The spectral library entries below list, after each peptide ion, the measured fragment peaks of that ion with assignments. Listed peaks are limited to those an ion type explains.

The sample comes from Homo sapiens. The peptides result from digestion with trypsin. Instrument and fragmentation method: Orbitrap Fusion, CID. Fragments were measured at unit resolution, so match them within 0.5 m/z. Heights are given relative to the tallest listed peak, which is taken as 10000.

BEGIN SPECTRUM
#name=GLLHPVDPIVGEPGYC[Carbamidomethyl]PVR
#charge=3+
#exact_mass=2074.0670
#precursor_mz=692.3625
Peak m/z     Relative     Ion
371.3        536          y3
415.3        556          b8^2+
424.8        5278         y7^2+
521.6        734          b10^2+
531.3        597          y4
550.1        1072         b11^2+
694.4        550          y5
714.4        514          b7-H2O
732.5        1670         b7
733.5        949          b7 13C
751.4        1284         y6
752.4        630          y6 13C
829.5        1761         b8
830.5        1024         b8 13C
848.5        10000        y7
849.4        6113         y7 13C
942.6        4963         b9
943.6        3577         b9 13C
977.5        497          y8
1034.5       2805         y9
1035.5       2148         y9 13C
1041.7       1394         b10
1042.7       985          b10 13C
1098.7       1083         b11
1099.7       911          b11 13C
1133.6       1293         y10
1134.6       795          y10 13C
1227.8       2354         b12
1228.7       2081         b12 13C
END SPECTRUM
ID confidence: 99%

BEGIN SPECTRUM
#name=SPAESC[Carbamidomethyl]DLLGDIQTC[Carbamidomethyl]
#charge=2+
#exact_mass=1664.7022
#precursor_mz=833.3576
Peak m/z     Relative     Ion
179.1        3693         y1
280.0        9981         y2
390.2        3661         y3-H2O
408.2        4849         y3
747.2        4791         b7
860.4        7933         b8
973.4        8075         b9
974.5        5863         b9 13C
1145.5       10000        b11
END SPECTRUM
ID confidence: 99%